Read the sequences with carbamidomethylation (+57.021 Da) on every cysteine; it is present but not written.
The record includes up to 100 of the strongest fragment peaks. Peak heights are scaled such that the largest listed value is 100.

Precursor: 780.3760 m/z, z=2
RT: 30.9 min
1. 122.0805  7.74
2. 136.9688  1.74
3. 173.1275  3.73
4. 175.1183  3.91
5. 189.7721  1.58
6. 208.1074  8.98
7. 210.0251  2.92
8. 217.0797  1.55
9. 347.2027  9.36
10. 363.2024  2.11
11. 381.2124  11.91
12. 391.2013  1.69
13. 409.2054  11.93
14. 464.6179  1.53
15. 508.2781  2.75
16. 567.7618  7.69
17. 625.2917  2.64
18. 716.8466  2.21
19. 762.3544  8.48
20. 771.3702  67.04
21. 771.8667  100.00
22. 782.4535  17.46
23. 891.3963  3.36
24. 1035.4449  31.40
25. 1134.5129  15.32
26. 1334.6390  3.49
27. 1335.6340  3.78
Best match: QPSIVGSEHYDTAR
Match confidence: 0.99
PTMs: none
Molecular formula: C66H102N20O24
Precursor error: -0.1 ppm
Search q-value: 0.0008
From protein: ATP synthase subunit beta (atpD, P26527)
Taxon: Synechocystis sp.
Observed mass: 1558.737 Da
Termini: one end was not made by the enzyme
Stretches of unproven order: Q1-P2, S3-I4, G6-S7, Y10-D11, T12-A13
Peak identities: {"y(1)": 175.1183, "y(3)": 347.2027, "y(5)": 625.2917, "y(6)": 762.3544, "y(7)": 891.3963, "y(9)": 1035.4449, "y(10)": 1134.5129, "y(10)²⁺": 567.7618, "y(12)": 1334.6390, "b(2)-H2O": 208.1074, "b(4)-NH3": 409.2054, "b(5)-NH3": 508.2781, "precursor-H2O²⁺": 771.3702, "precursor-NH3²⁺": 771.8667, "SE internal": 217.0797, "y(12) M+1": 1335.6340}

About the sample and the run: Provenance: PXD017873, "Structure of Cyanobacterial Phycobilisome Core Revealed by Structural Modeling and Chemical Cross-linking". Source organism: Synechocystis sp. PCC 6803 substr. GT-S. Experimental condition: treatment: BS3 chemical cross-linking. The peptides result from digestion with trypsin. These spectra were measured on Q Exactive HF.